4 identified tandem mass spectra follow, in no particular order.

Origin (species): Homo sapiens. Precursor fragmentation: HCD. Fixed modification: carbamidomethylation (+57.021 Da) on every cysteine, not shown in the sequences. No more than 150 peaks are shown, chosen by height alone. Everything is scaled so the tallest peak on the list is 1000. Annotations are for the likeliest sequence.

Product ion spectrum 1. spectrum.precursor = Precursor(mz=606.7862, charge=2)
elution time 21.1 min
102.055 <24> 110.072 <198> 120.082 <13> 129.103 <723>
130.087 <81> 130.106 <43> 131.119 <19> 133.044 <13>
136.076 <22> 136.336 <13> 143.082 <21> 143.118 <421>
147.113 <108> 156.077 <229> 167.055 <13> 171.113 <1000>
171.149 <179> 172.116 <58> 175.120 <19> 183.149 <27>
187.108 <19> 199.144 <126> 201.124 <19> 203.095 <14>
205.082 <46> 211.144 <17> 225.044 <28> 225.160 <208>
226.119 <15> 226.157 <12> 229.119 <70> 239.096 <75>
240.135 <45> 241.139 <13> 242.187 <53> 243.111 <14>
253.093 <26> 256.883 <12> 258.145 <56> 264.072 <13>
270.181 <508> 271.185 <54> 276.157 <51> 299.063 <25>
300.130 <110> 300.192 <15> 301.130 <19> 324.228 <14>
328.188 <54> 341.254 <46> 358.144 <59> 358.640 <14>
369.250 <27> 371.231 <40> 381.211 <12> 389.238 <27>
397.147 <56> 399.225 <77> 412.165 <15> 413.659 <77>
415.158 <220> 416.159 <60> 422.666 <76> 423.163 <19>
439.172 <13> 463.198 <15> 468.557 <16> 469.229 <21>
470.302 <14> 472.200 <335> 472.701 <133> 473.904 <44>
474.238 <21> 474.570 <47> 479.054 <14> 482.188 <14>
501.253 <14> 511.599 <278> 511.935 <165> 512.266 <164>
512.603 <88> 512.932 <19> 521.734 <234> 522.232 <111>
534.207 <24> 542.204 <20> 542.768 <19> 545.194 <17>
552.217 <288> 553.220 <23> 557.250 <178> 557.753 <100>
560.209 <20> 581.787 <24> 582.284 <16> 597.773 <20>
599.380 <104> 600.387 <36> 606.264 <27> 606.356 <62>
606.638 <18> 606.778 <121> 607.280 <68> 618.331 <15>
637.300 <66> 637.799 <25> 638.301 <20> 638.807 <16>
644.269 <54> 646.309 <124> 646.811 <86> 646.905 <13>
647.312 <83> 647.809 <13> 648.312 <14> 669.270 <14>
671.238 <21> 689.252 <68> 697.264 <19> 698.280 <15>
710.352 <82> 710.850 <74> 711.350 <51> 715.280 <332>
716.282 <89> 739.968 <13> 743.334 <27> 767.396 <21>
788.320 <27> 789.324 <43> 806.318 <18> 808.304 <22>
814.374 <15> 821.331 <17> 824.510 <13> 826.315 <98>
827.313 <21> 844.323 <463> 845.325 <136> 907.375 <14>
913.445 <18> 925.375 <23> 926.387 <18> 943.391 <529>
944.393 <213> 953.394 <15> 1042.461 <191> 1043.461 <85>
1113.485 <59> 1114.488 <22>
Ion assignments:
* 156.077 = y1
* 243.111 = y2
* 300.130 = y3
* 415.158 = y4
* 552.217 = y5
* 715.280 = y6
* 358.144 = y6^2+
* 844.323 = y7
* 422.666 = y7^2+
* 943.391 = y8
* 472.200 = y8^2+
* 1042.461 = y9
* 521.734 = y9^2+
* 557.250 = y10^2+
* 171.113 = b2
* 270.181 = b3
* 369.250 = b4
* 913.445 = b8
* 397.147 = y4-H2O
* 534.207 = y5-H2O
* 697.264 = y6-H2O
* 826.315 = y7-H2O
* 413.659 = y7-H2O^2+
* 925.375 = y8-H2O
* 463.198 = y8-H2O^2+
* 143.118 = a2
* 242.187 = a3
* 341.254 = a4
* 171.149 = internal VV-CO
* 199.144 = internal VV
* 201.124 = internal VE-CO
* 229.119 = internal VE
* 253.093 = internal HD
* 301.130 = internal YH
* 328.188 = internal VVE
* 399.225 = internal AVVE
* 416.159 = internal YHD
* 102.055 = imm(E)
* 110.072 = imm(H)
* 136.076 = imm(Y)
* 172.116 = b2 isotope
* 271.185 = b3 isotope
* 472.701 = y8^2+ isotope
* 522.232 = y9^2+ isotope
* 553.220 = y5 isotope
* 557.753 = y10^2+ isotope
* 716.282 = y6 isotope
* 827.313 = y7-H2O isotope
* 845.325 = y7 isotope
* 926.387 = y8-H2O isotope
* 944.393 = y8 isotope
* 1043.461 = y9 isotope
Ranked matches:
1. VAVVEYHDGSH, probability 99%

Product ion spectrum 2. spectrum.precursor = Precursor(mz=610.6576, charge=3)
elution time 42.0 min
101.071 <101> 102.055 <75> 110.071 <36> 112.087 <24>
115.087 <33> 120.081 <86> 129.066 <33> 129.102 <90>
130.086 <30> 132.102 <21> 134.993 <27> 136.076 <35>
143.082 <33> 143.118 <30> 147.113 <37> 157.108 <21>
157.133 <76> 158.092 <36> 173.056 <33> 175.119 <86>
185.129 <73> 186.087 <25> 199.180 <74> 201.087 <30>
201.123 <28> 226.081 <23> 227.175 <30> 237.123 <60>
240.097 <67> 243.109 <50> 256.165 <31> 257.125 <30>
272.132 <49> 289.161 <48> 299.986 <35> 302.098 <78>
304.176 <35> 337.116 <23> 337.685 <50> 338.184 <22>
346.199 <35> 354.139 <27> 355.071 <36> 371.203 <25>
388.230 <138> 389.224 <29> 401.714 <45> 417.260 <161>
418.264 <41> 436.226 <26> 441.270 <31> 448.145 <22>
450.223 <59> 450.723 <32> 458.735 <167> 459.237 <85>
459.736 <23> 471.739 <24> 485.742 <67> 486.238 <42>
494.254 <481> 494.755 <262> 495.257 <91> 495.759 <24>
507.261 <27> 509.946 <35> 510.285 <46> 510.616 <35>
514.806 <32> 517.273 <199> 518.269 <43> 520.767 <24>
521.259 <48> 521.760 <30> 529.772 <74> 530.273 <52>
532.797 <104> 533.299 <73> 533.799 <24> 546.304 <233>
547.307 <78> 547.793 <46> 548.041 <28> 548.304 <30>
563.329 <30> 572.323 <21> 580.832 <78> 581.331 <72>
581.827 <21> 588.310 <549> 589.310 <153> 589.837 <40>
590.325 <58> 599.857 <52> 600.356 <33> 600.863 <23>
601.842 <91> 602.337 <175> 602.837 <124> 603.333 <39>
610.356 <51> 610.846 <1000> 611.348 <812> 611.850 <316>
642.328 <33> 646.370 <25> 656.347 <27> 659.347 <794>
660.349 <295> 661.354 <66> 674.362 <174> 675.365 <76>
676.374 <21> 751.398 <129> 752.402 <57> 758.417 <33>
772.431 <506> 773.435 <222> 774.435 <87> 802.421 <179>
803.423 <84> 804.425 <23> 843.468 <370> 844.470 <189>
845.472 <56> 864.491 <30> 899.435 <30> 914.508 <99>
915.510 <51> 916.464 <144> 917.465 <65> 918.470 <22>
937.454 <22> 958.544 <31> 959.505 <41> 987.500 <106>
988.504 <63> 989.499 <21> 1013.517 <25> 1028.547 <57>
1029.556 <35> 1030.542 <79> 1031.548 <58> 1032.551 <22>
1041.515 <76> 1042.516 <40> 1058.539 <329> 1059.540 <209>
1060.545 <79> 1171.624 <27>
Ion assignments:
* 175.119 = y1
* 289.161 = y2
* 388.230 = y3
* 517.273 = y4
* 588.310 = y5
* 659.347 = y6
* 772.431 = y7
* 843.468 = y8
* 914.508 = y9
* 1028.547 = y10
* 304.176 = b2
* 417.260 = b3
* 546.304 = b4
* 674.362 = b5
* 337.685 = b5^2+
* 802.421 = b6
* 401.714 = b6^2+
* 916.464 = b7
* 458.735 = b7^2+
* 987.500 = b8
* 494.254 = b8^2+
* 1058.539 = b9
* 529.772 = b9^2+
* 1171.624 = b10
* 157.108 = y1-H2O
* 158.092 = y1-NH3
* 272.132 = y2-NH3
* 371.203 = y3-NH3
* 656.347 = b5-H2O
* 899.435 = b7-NH3
* 450.223 = b7-NH3^2+
* 485.742 = b8-NH3^2+
* 1041.515 = b9-NH3
* 520.767 = b9-H2O^2+
* 521.259 = b9-NH3^2+
* 646.370 = a5
* 959.505 = a8
* 1030.542 = a9
* 115.087 = internal AA-CO
* 143.082 = internal AA
* 157.133 = internal AL-CO
* 185.129 = internal AL
* 186.087 = internal NA
* 201.087 = internal AE
* 243.109 = internal QN
* 256.165 = internal AAL
* 257.125 = internal QQ
* 101.071 = imm(Q)
* 102.055 = imm(E)
* 112.087 = imm(R-NH3)
* 120.081 = imm(F)
* 338.184 = b5^2+ isotope
* 418.264 = b3 isotope
* 450.723 = b7-NH3^2+ isotope
* 459.237 = b7^2+ isotope
* 459.736 = b7^2+ 2nd isotope
* 494.755 = b8^2+ isotope
* 495.257 = b8^2+ 2nd isotope
* 495.759 = b8^2+ 3rd isotope
* 521.760 = b9-NH3^2+ isotope
* 530.273 = b9^2+ isotope
* 547.307 = b4 isotope
* 589.310 = y5 isotope
* 660.349 = y6 isotope
* 661.354 = y6 2nd isotope
* 675.365 = b5 isotope
* 676.374 = b5 2nd isotope
* 773.435 = y7 isotope
* 774.435 = y7 2nd isotope
* 803.423 = b6 isotope
* 804.425 = b6 2nd isotope
* 844.470 = y8 isotope
* 845.472 = y8 2nd isotope
* 915.510 = y9 isotope
* 917.465 = b7 isotope
* 918.470 = b7 2nd isotope
* 988.504 = b8 isotope
* 989.499 = b8 2nd isotope
* 1029.556 = y10 isotope
* 1031.548 = a9 isotope
* 1032.551 = a9 2nd isotope
* 1042.516 = b9-NH3 isotope
* 1059.540 = b9 isotope
* 1060.545 = b9 2nd isotope
Ranked matches:
1. RFLEQQNAALAAEVNR, probability 99%

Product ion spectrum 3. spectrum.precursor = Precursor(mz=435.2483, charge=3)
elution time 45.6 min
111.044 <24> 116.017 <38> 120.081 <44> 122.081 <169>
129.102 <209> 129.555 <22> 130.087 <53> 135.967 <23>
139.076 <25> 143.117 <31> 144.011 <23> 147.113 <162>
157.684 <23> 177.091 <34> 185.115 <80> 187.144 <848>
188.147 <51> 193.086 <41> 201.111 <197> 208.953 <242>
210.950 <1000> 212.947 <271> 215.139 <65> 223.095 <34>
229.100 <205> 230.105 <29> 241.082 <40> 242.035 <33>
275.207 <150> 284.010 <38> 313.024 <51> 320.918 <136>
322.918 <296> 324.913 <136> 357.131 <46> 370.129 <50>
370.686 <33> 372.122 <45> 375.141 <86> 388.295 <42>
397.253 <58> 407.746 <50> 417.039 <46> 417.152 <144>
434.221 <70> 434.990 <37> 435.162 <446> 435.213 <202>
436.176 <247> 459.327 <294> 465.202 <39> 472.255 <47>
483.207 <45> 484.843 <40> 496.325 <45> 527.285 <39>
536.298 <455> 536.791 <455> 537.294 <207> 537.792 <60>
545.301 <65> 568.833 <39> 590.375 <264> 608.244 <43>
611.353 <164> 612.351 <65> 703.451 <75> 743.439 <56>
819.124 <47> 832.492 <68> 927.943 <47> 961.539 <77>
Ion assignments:
* 147.113 = y1
* 275.207 = y2
* 388.295 = y3
* 459.327 = y4
* 590.375 = y5
* 703.451 = y6
* 832.492 = y7
* 961.539 = y8
* 545.301 = y9^2+
* 215.139 = b2
* 129.102 = y1-H2O
* 130.087 = y1-NH3
* 407.746 = y7-H2O^2+
* 536.298 = y9-H2O^2+
* 536.791 = y9-NH3^2+
* 187.144 = a2
* 188.147 = a2 isotope
* 537.294 = y9-NH3^2+ isotope
* 537.792 = y9-NH3^2+ 2nd isotope
Ranked matches:
1. TLQEELMALKK, probability 99%

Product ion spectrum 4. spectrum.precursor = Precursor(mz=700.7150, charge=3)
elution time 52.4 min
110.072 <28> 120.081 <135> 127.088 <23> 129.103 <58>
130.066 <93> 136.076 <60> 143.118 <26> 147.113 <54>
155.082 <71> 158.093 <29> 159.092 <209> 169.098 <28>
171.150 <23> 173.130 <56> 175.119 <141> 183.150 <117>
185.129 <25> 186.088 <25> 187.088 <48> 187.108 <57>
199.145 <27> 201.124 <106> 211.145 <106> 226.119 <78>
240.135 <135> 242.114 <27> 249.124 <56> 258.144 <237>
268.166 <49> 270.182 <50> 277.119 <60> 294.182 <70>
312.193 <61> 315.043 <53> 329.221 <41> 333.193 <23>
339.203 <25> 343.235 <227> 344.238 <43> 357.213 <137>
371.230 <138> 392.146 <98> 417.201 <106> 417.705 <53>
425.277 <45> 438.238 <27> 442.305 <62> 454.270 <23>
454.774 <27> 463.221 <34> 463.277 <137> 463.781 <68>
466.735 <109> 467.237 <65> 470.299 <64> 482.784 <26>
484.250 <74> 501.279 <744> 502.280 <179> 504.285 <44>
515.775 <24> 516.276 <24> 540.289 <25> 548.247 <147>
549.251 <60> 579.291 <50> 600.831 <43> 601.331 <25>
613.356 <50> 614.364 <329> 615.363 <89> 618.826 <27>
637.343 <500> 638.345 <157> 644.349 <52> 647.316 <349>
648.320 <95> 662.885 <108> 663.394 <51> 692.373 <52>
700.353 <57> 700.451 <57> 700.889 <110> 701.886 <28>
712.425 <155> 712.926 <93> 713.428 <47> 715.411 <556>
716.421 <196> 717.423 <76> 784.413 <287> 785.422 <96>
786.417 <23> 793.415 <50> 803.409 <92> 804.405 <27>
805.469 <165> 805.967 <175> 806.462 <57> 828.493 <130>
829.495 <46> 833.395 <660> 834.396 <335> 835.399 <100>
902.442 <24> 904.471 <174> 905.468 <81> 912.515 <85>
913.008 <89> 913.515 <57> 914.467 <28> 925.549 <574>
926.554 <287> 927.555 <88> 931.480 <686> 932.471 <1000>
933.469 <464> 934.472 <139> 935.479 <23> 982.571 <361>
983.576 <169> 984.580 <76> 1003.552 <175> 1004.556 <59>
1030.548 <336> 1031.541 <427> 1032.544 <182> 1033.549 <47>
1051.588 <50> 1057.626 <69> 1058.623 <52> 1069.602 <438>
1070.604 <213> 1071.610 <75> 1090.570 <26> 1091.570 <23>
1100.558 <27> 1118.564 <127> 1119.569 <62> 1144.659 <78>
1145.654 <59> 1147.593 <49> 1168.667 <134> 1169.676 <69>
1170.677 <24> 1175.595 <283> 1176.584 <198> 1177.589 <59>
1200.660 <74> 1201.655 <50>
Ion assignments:
* 175.119 = y1
* 501.279 = y4
* 614.364 = y5
* 715.411 = y6
* 828.493 = y7
* 925.549 = y8
* 463.277 = y8^2+
* 982.571 = y9
* 1069.602 = y10
* 1168.667 = y11
* 548.247 = b4
* 647.316 = b5
* 833.395 = b6
* 417.201 = b6^2+
* 932.471 = b7
* 466.735 = b7^2+
* 1031.541 = b8
* 1118.564 = b9
* 1175.595 = b10
* 158.093 = y1-NH3
* 484.250 = y4-NH3
* 454.270 = y8-H2O^2+
* 482.784 = y9-H2O^2+
* 1051.588 = y10-H2O
* 1100.558 = b9-H2O
* 579.291 = b10-H2O^2+
* 904.471 = b16-NH3^2+
* 1090.570 = a9
* 1147.593 = a10
* 127.088 = internal GP-CO
* 155.082 = internal GP
* 169.098 = internal VS-H2O
* 171.150 = internal VV-CO
* 183.150 = internal PL-CO
* 187.108 = internal VS
* 199.145 = internal VV
* 211.145 = internal PL
* 226.119 = internal PQ
* 242.114 = internal SGP
* 249.124 = internal FE-CO
* 268.166 = internal GPL
* 277.119 = internal FE
* 294.182 = internal PLT-H2O
* 312.193 = internal PLT
* 339.203 = internal LPQ
* 392.146 = internal FED
* 425.277 = internal PLTL
* 120.081 = imm(F)
* 159.092 = imm(W)
* 417.705 = b6^2+ isotope
* 463.781 = y8^2+ isotope
* 467.237 = b7^2+ isotope
* 502.280 = y4 isotope
* 549.251 = b4 isotope
* 615.363 = y5 isotope
* 648.320 = b5 isotope
* 716.421 = y6 isotope
* 717.423 = y6 2nd isotope
* 829.495 = y7 isotope
* 834.396 = b6 isotope
* 835.399 = b6 2nd isotope
* 926.554 = y8 isotope
* 927.555 = y8 2nd isotope
* 933.469 = b7 isotope
* 934.472 = b7 2nd isotope
* 935.479 = b7 3rd isotope
* 983.576 = y9 isotope
* 984.580 = y9 2nd isotope
* 1032.544 = b8 isotope
* 1033.549 = b8 2nd isotope
* 1070.604 = y10 isotope
* 1071.610 = y10 2nd isotope
* 1091.570 = a9 isotope
* 1119.569 = b9 isotope
* 1169.676 = y11 isotope
* 1170.677 = y11 2nd isotope
Ranked matches:
1. RFEDVWVVSGPLTLPQTR, probability 99%